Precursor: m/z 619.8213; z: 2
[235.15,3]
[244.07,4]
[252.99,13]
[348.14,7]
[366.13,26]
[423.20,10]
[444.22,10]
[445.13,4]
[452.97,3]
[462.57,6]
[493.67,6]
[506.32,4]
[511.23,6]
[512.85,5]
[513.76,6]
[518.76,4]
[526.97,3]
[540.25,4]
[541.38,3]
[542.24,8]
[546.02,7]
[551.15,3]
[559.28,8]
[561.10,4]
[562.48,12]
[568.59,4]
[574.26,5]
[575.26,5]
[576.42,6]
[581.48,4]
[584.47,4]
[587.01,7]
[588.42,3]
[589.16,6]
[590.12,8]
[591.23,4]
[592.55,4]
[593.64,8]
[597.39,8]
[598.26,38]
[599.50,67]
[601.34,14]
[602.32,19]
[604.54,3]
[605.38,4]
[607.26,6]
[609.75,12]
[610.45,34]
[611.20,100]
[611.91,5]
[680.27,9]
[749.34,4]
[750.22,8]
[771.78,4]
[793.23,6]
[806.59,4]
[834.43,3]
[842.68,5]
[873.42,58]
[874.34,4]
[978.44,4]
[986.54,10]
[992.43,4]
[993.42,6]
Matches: {"DHLPTGMAGLAR": 0.90}
Modifications: none
Molecular formula: C52H87N17O16S
Calculated mass: 1237.6237 Da
Precursor error: +3.5 ppm
Explained intensity: 37%
Protein: Ancillary SecYEG translocon subunit (BAE27_10200, A0A1E7YLM1)
Order not fixed by the main ion series: P4-L10, A11-R12
Interpreted peaks:
235.15 → b(2)-18
252.99 → b(2)
348.14 → b(3)-18
366.13 → b(3)
562.48 → y(11)(2+)
601.34 → y(6)-17
611.20 → precursor-18(2+)
873.42 → y(9)
874.34 → y(9)+i
986.54 → y(10)
993.42 → b(10)

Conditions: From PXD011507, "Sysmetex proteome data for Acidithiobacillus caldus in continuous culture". The sample was taken from Acidithiobacillus caldus. The sample: strain: DSM 8584; genome: GCF_000175575.2; setting: axenic continuous culture, 38 °C; medium: Mackintosh basal salt medium with 5 mM potassium tetrathionate, pH 2.0. Enzymatic digestion was performed using trypsin. Data were collected with CID fragmentation on LTQ Orbitrap Elite. Fragment masses are of low resolution, good to about 0.5 m/z.